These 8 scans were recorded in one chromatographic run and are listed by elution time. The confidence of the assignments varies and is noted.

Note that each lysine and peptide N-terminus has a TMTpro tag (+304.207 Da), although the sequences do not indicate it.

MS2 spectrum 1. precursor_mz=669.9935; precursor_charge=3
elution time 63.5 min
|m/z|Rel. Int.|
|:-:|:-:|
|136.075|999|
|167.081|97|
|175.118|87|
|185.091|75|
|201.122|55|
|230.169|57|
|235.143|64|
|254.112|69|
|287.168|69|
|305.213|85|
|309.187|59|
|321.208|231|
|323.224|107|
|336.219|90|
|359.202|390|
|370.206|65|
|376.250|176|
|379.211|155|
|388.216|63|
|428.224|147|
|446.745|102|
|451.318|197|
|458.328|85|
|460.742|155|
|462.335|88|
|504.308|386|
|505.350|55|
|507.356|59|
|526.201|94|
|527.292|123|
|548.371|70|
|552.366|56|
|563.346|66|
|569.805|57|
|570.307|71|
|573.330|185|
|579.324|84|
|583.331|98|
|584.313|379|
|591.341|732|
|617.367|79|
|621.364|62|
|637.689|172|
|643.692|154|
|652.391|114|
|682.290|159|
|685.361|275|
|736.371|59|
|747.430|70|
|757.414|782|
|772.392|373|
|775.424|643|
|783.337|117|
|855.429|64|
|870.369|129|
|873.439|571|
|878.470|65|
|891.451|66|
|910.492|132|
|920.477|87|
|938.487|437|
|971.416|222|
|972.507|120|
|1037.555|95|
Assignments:
175.12  y1+ +R
359.20  y3+ +PS
526.20  y4+ +S(ph)
682.29  y6+ +GV
783.34  y7+ +T
870.37  y8+ +S
971.42  y9+ +T
376.25  b1+ +A
504.31  b2+ +Q
591.34  b3+ +S
775.42  b5+ +PS
938.49  b6+ +Y
1037.56  b7+ +V
428.22  y4-H3PO4+
527.29  y5-H3PO4+
584.31  y6-H3PO4+
685.36  y7-H3PO4+
772.39  y8-H3PO4+
873.44  y9-H3PO4+
972.51  y10-H3PO4+
573.33  b3-H2O+
757.41  b5-H2O+
920.48  b6-H2O+
563.35  a3+
747.43  a5+
910.49  a6+
167.08  int. SP-H2O
185.09  int. SP
201.12  int. VT
136.08  Y immonium
305.21  intact tag
ID: AQSPSYVTSTGVS(ph)PSR (near certain, 98%)
Order taken from the database: P4-S5, G11-V12, P14-S15

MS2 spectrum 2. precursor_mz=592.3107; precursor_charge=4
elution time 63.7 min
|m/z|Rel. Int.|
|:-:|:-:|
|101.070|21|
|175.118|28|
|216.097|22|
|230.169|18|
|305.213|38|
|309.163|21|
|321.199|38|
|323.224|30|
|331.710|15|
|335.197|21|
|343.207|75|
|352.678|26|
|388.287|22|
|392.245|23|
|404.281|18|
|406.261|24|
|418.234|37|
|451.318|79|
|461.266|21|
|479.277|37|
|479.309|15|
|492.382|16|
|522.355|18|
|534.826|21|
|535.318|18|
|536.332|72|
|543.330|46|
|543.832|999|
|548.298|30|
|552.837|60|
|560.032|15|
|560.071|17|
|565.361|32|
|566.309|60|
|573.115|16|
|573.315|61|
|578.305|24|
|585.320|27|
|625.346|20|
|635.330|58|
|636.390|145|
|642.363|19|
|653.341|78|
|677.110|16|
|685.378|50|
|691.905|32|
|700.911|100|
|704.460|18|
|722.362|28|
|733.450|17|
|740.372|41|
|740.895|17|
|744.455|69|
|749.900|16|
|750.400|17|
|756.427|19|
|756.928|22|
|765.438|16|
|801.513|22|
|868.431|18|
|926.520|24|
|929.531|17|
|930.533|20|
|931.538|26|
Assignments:
451.32  y1+ +K
522.36  y2+ +A
585.32  y7++
685.38  y9++ +SL
749.90  y10++ +E
392.25  b1+ +S
479.28  b2+ +S
566.31  b3+ +S
653.34  b4+ +S
740.37  b5+ +S
868.43  b6+ +Q
704.46  y4-H3PO4+
801.51  y5-H3PO4+
479.31  y6-H3PO4++
536.33  y7-H3PO4++
636.39  y9-H3PO4++
700.91  y10-H3PO4++
740.90  y10-H2O++
461.27  b2-H2O+
548.30  b3-H2O+
635.33  b4-H2O+
722.36  b5-H2O+
625.35  a4+
101.07  Q immonium
305.21  intact tag
750.40  y10++ M+1
ID: SSSSSQESLNRPLS(ph)AK (very likely, 95%)
Order taken from the database: S8-L9, N10-S14

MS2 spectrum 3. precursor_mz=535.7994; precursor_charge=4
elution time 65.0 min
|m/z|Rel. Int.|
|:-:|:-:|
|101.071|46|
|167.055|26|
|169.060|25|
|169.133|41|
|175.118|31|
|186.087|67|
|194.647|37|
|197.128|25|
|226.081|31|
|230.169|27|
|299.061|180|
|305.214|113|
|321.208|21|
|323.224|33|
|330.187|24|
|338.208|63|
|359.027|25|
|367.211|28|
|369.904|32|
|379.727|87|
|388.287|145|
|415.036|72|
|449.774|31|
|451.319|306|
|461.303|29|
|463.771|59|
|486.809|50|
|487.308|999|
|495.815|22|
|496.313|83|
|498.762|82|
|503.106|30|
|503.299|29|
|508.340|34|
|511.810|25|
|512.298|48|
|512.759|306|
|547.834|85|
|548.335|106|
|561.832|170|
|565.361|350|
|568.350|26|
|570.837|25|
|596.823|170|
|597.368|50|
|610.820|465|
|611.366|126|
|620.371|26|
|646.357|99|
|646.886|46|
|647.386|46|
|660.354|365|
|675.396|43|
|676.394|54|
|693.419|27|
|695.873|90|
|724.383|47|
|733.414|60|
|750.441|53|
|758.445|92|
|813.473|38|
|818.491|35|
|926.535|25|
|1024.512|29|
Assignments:
451.32  y1+ +K
565.36  y2+ +N
693.42  y3+ +Q
750.44  y4+ +G
1024.51  b6+
512.76  b6++
610.82  b8++ +PV
660.35  b9++ +V
695.87  b10++ +A
724.38  b11++ +G
548.34  y2-NH3+
676.39  y3-NH3+
733.41  y4-NH3+
367.21  y4-NH3++
758.45  b4-H3PO4+
379.73  b4-H3PO4++
926.54  b6-H3PO4+
463.77  b6-H3PO4++
512.30  b7-H3PO4++
561.83  b8-H3PO4++
611.37  b9-H3PO4++
646.89  b10-H3PO4++
675.40  b11-H3PO4++
169.13  int. PV-CO
186.09  int. GQ
197.13  int. PV
101.07  Q immonium
305.21  intact tag
647.39  b10-H3PO4++ M+1
ID: REVS(ph)PAPVVAGQNK (near certain, 98%)
Order taken from the database: R1-A6, P7-V8

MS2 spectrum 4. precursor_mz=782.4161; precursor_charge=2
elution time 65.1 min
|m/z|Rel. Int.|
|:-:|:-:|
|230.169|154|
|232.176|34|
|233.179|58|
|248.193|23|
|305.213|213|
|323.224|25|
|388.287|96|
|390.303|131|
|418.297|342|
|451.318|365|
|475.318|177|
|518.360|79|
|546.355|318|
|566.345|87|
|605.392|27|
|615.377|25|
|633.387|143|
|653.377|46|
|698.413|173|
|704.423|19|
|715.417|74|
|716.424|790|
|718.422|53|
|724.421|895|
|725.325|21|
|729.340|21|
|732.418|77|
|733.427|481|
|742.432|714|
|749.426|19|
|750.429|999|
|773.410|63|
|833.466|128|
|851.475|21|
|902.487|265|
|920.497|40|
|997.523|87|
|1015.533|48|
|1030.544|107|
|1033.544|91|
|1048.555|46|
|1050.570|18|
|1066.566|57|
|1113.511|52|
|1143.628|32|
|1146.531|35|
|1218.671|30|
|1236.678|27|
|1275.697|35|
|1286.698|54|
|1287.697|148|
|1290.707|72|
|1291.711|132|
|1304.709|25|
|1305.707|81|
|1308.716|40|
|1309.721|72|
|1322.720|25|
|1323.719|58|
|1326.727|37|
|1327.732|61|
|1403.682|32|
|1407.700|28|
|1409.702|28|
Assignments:
451.32  y1+ +K
566.35  y2+ +D
653.38  y3+ +S
750.43  y4+ +P
1146.53  y8+
418.30  b1+ +L
475.32  b2+ +G
546.36  b3+ +A
633.39  b4+ +S
1113.51  b8+
732.42  y4-H2O+
833.47  y5-H3PO4+
920.50  y6-H3PO4+
1048.56  y8-H3PO4+
615.38  b4-H2O+
716.42  b5-H3PO4+
1015.53  b8-H3PO4+
390.30  a1+
518.36  a3+
605.39  a4+
733.43  parent-H3PO4++
773.41  parent-H2O++
305.21  intact tag
ID: LGAST(ph)PSDK (near certain, 98%)
Order taken from the database: none

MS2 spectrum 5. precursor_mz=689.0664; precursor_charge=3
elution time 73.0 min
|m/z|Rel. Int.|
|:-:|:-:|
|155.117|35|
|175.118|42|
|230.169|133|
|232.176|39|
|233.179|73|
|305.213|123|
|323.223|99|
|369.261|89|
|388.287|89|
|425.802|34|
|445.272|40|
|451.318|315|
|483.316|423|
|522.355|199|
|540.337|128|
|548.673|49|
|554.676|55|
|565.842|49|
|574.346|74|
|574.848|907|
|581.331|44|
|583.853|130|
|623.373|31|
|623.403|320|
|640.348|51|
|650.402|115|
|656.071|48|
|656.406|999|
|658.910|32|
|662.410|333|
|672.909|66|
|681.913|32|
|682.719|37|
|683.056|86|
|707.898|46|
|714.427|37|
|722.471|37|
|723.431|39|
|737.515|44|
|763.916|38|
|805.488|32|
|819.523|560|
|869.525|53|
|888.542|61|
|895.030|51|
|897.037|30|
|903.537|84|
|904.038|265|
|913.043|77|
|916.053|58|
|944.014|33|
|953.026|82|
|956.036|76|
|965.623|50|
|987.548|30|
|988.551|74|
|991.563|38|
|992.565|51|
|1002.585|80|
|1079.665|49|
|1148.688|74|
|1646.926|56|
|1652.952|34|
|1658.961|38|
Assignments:
451.32  y1+ +K
522.36  y2+ +A
623.40  y3+ +T
722.47  y4+ +V
819.52  y5+ +P
737.52  b1+ +K
369.26  b1++
425.80  b2++ +L
965.62  b3+ +D
483.32  b3++
1079.67  b4+ +N
540.34  b4++
888.54  y6-H3PO4+
1002.59  y7-H3PO4+
1148.69  b5-H3PO4+
574.85  b5-H3PO4++
623.37  b6-H3PO4++
672.91  b7-H3PO4++
723.43  b8-H3PO4++
656.41  parent-H3PO4+++
683.06  parent-H2O+++
305.21  intact tag
ID: KLDNS(ph)PVTAK (near certain, 99%)
Order taken from the database: none

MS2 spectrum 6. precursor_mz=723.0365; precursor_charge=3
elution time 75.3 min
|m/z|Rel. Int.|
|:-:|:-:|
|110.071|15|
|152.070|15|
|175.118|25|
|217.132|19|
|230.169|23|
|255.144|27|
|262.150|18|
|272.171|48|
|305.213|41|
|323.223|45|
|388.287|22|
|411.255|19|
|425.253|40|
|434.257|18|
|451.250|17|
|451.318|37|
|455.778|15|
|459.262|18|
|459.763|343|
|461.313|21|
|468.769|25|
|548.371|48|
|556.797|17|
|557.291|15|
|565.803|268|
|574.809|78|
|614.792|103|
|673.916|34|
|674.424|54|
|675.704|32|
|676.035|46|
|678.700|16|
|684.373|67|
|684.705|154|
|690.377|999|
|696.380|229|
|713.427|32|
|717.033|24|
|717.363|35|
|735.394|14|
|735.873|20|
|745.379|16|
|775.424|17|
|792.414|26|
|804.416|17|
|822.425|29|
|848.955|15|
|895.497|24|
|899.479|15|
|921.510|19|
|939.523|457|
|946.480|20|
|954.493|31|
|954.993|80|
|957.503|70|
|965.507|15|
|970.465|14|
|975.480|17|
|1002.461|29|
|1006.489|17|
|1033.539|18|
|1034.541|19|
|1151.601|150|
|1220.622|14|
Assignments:
175.12  y1+ +R
272.17  y2+ +P
713.43  y6+
939.52  y8+ +PE
1151.60  y10+ +PD
461.31  b1+ +R
425.25  b5++
614.79  b8++ +S(ph)PD
255.14  y2-NH3+
921.51  y8-H2O+
1220.62  y11-H3PO4+
459.76  b6-H3PO4++
565.80  b8-H3PO4++
735.87  b11-H3PO4++
792.41  b12-H3PO4++
848.96  b13-H3PO4++
899.48  b14-H3PO4++
690.38  parent-H3PO4+++
717.03  parent-H2O+++
717.36  parent-NH3+++
110.07  H immonium
305.21  intact tag
ID: RPGPHS(ph)PDPENLLTPR (near certain, 99%)
Order taken from the database: P2-H5, P7-D8, P9-E10, N11-T14

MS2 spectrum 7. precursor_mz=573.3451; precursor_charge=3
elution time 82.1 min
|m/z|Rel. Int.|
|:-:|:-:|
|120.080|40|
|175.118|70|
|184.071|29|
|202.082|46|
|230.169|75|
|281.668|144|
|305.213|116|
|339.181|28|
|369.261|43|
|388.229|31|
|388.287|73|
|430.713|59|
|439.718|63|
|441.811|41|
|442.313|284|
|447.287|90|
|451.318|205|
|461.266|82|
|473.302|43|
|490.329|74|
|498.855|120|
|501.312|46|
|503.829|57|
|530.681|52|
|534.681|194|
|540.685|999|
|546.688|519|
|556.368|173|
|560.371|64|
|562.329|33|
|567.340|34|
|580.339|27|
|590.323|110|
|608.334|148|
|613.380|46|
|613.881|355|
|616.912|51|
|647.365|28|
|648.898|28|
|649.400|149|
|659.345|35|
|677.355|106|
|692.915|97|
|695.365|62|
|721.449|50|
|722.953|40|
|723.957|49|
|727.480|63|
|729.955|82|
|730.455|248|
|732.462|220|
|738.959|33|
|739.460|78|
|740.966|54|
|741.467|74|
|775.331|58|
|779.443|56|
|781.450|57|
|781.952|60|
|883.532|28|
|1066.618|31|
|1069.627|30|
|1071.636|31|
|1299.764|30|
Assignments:
175.12  y1+ +R
388.23  y3+ +VN
501.31  y4+ +I
727.48  y6+ +II
369.26  b1++ +K
883.53  y8-H3PO4+
447.29  b3-H3PO4++
503.83  b4-H3PO4++
560.37  b5-H3PO4++
616.91  b6-H3PO4++
540.69  parent-H3PO4+++
567.34  parent-H2O+++
305.21  intact tag
ID: KSS(ph)IIIVNR (likely, 70%) or KS(ph)SIIIVNR (long shot, 25%)

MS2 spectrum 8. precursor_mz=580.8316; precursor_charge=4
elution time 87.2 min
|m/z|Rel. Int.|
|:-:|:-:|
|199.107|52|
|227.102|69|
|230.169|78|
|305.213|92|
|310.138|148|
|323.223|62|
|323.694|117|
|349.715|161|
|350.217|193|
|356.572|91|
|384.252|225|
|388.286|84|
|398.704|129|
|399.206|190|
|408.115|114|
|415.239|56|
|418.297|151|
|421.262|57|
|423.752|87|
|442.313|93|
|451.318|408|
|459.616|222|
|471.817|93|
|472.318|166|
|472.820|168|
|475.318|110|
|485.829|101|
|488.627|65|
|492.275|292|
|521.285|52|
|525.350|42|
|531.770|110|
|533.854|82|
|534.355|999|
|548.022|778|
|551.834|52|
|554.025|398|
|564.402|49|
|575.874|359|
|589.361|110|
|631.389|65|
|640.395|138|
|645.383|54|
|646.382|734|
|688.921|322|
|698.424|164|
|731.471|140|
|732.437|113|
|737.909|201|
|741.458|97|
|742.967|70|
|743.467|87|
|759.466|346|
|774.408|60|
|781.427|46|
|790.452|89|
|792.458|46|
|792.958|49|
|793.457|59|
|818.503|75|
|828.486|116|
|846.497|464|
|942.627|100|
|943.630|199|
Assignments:
451.32  y1+ +K
442.31  y2++ +K
485.83  y3++ +S
534.36  y4++ +P
356.57  y4+++
737.91  y7++ +PET(ph)
492.28  y7+++
781.43  y8++ +S
521.29  y8+++
418.30  b1+ +L
475.32  b2+ +G
589.36  b3+ +N
646.38  b4+ +G
759.47  b5+ +L
846.50  b6+ +S
525.35  y4-H2O++
575.87  y5-H3PO4++
640.40  y6-H3PO4++
688.92  y7-H3PO4++
732.44  y8-H3PO4++
741.46  b5-H2O+
828.49  b6-H2O+
731.47  a5+
818.50  a6+
199.11  int. PE-CO
227.10  int. PE
408.12  int. PET(ph)
305.21  intact tag
ID: LGNGLSPET(ph)PSKK (very likely, 95%)
Order taken from the database: P7-T9

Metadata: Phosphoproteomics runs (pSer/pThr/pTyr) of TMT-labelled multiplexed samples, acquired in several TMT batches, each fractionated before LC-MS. Proteins were subjected to digestion with trypsin. These are HCD spectra.